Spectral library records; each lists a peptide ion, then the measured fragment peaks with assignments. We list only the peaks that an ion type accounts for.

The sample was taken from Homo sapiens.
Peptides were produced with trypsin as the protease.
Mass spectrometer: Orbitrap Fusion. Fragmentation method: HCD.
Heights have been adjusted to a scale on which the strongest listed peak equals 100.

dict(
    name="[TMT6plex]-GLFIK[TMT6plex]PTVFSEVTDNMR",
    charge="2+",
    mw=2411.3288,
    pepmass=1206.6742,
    mz=np.array([175.119, 230.170, 287.192, 372.281, 400.275, 403.175, 420.202, 519.349, 547.343, 632.434, 660.429, 735.349, 839.502, 876.964, 889.037, 933.506, 989.688, 997.070, 1007.037, 1017.686, 1054.098, 1098.494, 1197.675, 1198.163, 1314.855, 1377.646, 1395.656, 1752.911, 1865.992, 1993.149]),
    intensity=np.array([19, 54, 13, 12, 24, 7, 64, 13, 39, 11, 29, 16, 11, 17, 8, 10, 18, 8, 12, 83, 7, 14, 21, 35, 7, 7, 100, 25, 9, 15]),
    ion=["y1", "intact tag", "b1", "a2", "b2", "y3-NH3", "y3", "a3", "b3", "a4", "b4", "y6", "b11²⁺", "y13²⁺", "b12²⁺", "y14²⁺", "a5", "b14²⁺", "y15²⁺", "b5", "b15²⁺", "y9", "prec-H2O²⁺", "prec-NH3²⁺", "b8", "y12-H2O", "y12", "y13", "y14", "b14"]
)
Estimated confidence: 0.99

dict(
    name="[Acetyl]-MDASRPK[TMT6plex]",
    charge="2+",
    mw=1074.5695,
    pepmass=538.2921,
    mz=np.array([146.063, 174.059, 230.170, 289.085, 332.127, 360.123, 376.276, 394.253, 443.253, 451.766, 473.328, 529.287, 603.256, 612.403, 699.435, 770.470, 885.499]),
    intensity=np.array([7, 9, 20, 26, 5, 12, 8, 100, 5, 6, 91, 16, 16, 11, 16, 4, 7]),
    ion=["a1", "b1", "intact tag", "b2", "a3", "b3", "y1", "y5²⁺", "y6-NH3²⁺", "y6²⁺", "y2", "prec-H2O²⁺", "b5", "y3-NH3", "y4-NH3", "y5-NH3", "y6-NH3"]
)
Estimated confidence: 0.98

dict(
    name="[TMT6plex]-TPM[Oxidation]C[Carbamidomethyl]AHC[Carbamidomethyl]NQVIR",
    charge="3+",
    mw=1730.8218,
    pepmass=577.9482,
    mz=np.array([110.071, 133.043, 175.119, 230.170, 331.217, 387.271, 463.734, 472.220, 511.308, 515.330, 556.615, 572.277, 575.306, 629.373, 669.314, 671.338, 673.286, 701.313, 722.821, 735.338, 742.376, 789.404, 806.375, 926.463, 997.499]),
    intensity=np.array([26, 8, 19, 7, 10, 5, 14, 4, 5, 4, 100, 5, 8, 20, 12, 9, 7, 5, 4, 6, 17, 59, 10, 24, 6]),
    ion=["immonium H", "immonium C(cam)", "y1", "intact tag", "b1", "y3", "y7²⁺", "b6²⁺", "b3-CH4SO", "y4", "prec-CH4SO³⁺", "prec-NH3³⁺", "b3", "y5", "y11-CH4SO²⁺", "b4-CH4SO", "b9²⁺", "y11²⁺", "b10²⁺", "b4", "b5-CH4SO", "y6", "b5", "y7", "y8"]
)
Estimated confidence: 0.99

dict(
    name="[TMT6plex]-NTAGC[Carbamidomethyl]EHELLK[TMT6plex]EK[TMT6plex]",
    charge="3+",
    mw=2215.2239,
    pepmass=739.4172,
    mz=np.array([110.071, 230.170, 344.213, 376.276, 445.261, 500.229, 505.319, 516.299, 544.877, 564.751, 609.397, 621.291, 677.928, 733.414, 850.975, 856.468, 862.393, 862.577, 886.492, 920.989, 937.018, 975.663, 999.450, 1088.746, 1128.493, 1217.790]),
    intensity=np.array([16, 100, 31, 42, 21, 29, 46, 16, 42, 63, 29, 24, 42, 46, 33, 25, 61, 49, 24, 32, 28, 40, 20, 45, 26, 24]),
    ion=["immonium H", "intact tag", "b1", "y1", "b2", "b7²⁺", "y2", "b3", "y5²⁺", "b8²⁺", "y6²⁺", "b9²⁺", "y7²⁺", "prec-H2O³⁺", "y10²⁺", "b11²⁺", "b6", "y3", "y11²⁺", "b12²⁺", "y12²⁺", "y4", "b7", "y5", "b8", "y6"]
)
Estimated confidence: 0.99

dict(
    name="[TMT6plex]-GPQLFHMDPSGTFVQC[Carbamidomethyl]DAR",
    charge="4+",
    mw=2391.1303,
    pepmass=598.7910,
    mz=np.array([110.071, 120.081, 175.119, 246.156, 316.134, 455.260, 521.214, 578.295, 625.388, 632.246, 649.273, 661.328, 670.338, 698.848, 740.367, 748.341, 772.457, 813.902, 895.409, 909.516, 1155.582]),
    intensity=np.array([13, 90, 19, 54, 12, 24, 50, 98, 18, 26, 98, 43, 14, 22, 100, 50, 30, 17, 15, 20, 29]),
    ion=["immonium H", "immonium F", "y1", "y2", "y5-H2O²⁺", "b6²⁺", "y4", "b8²⁺", "b4", "y5-NH3", "y5", "b10-H2O²⁺", "b10²⁺", "b11²⁺", "b12-H2O²⁺", "y6", "b5", "b13-H2O²⁺", "y7", "b6", "b8"]
)
Estimated confidence: 0.99